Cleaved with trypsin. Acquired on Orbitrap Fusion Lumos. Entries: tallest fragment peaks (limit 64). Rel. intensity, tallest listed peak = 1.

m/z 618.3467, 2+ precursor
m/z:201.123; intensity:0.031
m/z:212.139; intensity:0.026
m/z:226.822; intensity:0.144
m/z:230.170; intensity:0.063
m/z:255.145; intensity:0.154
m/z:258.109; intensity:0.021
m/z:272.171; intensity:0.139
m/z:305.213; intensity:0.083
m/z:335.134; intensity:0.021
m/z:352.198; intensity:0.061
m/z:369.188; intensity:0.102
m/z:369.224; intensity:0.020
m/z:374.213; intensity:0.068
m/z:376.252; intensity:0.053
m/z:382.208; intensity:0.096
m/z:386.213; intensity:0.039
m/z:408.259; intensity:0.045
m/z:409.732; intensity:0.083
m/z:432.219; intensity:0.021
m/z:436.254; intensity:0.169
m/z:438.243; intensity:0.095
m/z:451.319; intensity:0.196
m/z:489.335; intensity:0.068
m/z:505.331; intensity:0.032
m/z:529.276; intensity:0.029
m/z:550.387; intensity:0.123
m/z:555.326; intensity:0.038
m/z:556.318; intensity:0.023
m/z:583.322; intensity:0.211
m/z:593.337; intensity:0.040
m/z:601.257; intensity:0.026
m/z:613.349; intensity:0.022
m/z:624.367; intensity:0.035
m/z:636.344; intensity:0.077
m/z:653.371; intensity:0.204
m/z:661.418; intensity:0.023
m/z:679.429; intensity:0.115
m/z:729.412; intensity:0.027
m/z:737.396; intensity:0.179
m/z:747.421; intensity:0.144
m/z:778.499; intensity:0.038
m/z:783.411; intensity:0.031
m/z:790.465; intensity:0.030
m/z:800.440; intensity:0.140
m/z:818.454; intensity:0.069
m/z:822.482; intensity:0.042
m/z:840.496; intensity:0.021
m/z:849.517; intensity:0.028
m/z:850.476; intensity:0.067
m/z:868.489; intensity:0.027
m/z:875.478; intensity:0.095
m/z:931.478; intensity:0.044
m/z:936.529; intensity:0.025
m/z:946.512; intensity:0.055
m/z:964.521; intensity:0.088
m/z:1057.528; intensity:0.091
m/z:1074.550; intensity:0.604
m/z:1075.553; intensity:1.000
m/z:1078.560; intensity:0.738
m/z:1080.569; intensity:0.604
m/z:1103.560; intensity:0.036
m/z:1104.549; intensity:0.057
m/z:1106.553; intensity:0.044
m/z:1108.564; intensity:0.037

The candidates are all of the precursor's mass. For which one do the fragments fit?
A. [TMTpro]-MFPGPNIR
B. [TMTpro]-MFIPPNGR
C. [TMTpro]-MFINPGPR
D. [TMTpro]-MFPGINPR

D fits best. b and y ions matched in the spectrum: 6 for A, 4 for B, 6 for C and 10 for D.

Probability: 0.99
Assigned peaks:
y2-NH3 255.145
y2 272.171
whole tag 305.213
y3-NH3 369.188
int(PGIN) 382.208
y3 386.213
a1 408.259
b1 436.254
a2 555.326
y5 556.318
b2 583.322
y6-NH3 636.344
y6 653.371
b4 737.396
y7-NH3 783.411
y7 800.440
a5 822.482
b5 850.476
a6 936.529
b6-H2O 946.512
b6 964.521
Apparently also in the isolation window: [TMTpro]-ALEEAGAEVEVK[TMTpro] (3+, m/z 618.36): y1 451.319, b2 489.335, y2 550.387, y3 679.429, b4 747.421, y4 778.499, b5 818.454, b6 875.478, b8 1075.553